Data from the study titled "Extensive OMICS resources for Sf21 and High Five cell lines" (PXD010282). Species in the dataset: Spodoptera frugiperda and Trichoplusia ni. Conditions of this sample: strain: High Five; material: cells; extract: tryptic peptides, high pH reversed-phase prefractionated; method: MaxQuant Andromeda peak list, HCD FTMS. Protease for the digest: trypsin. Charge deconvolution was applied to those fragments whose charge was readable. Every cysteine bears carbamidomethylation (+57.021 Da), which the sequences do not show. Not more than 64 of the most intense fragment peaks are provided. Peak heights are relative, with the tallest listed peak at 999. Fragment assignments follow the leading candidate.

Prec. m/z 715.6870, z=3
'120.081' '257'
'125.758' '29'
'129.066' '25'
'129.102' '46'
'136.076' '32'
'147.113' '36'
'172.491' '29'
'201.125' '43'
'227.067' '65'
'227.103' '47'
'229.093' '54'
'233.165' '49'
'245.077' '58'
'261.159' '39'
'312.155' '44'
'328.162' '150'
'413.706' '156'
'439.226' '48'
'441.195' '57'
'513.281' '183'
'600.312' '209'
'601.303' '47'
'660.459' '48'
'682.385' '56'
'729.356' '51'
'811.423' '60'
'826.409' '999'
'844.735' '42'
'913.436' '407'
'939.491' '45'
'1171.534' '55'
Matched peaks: 513.281 y5, 600.312 y6 +S, 729.356 y7 +E, 826.409 y8 +P, 413.706 y8(2+), 913.436 y9 +S, 245.077 b2 +ED, 1171.534 y11-NH3, 227.067 b2-H2O, 441.195 b4-H2O, 682.385 b6-H2O, 811.423 b7-H2O, 939.491 b8-H2O, 227.103 int(PE), 120.081 imm(F)
Sequence: EDITKLEQQFSPESPGSPR (high, 90%)
Modified residues: none | Theoretical neutral mass: 2144.0386 Da | Bond coverage: 6 of 18 | Protein match: Nucleolar protein 6 (LOC113493779, A0A7E5VH03) | Residues the ladder does not order: E1-D2, I3-F10, P15-R19